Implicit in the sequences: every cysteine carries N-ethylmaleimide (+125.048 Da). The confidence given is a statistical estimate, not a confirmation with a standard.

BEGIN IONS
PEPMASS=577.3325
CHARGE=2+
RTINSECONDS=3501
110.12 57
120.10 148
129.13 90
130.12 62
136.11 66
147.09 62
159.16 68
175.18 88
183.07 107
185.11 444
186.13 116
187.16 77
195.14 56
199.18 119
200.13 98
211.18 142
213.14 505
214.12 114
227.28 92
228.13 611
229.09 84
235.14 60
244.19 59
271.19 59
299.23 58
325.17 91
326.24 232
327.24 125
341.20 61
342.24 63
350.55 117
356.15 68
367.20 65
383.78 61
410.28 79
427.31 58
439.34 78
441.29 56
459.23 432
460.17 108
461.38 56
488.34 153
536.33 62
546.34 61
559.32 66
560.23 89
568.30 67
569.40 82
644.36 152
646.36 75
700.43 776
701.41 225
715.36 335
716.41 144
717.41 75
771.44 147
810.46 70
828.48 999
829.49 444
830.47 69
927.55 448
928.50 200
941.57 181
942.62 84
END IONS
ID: [+42.0106]-AVLIAGQPGTGK, probability 0.80
Precursor neutral mass: 1152.650 Da
Fragment matches:
147.09	y1 +K
459.23	y5
644.36	y7 +GQ
715.36	y8 +A
828.48	y9 +I
941.57	y10 +L
213.14	b2 +[+42.0106]-AV
326.24	b3 +L
439.34	b4 +I
129.13	y1-H2O
441.29	y5-H2O
810.46	y9-H2O
195.14	b2-H2O
185.11	a2
568.30	precursor-H2O 2+
460.17	y5 M+1
716.41	y8 M+1
829.49	y9 M+1
942.62	y10 M+1

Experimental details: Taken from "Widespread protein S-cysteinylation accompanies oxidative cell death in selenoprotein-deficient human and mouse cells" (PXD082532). The study covers Homo sapiens and Mus musculus. Experimental condition: extract: in-gel tryptic digest. Cleavage enzyme: trypsin. Instrument used: Orbitrap Fusion Lumos. Fragmentation used: HCD. MS2 resolution: low (0.5 m/z tolerance).